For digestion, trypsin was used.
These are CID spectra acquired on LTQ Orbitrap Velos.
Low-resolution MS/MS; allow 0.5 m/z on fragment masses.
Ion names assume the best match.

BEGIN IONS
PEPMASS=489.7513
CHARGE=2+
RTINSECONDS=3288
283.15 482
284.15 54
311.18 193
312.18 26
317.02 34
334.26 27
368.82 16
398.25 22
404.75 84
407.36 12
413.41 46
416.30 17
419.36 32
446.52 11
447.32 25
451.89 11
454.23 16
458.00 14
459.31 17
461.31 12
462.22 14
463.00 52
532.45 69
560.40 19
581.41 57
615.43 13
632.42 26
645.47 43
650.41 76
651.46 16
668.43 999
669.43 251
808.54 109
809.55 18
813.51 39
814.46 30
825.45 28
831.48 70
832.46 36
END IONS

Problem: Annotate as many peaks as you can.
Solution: y5+ = 581.41, y6+ = 668.43, y7+ = 831.48, b2+ = 311.18, b3+ = 398.25, b7+ = 832.46, y6-H2O+ = 650.41, y7-H2O+ = 813.51, a2+ = 283.15, y6+ 13C = 669.43

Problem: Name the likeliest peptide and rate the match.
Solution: FYSTYGLK, very strong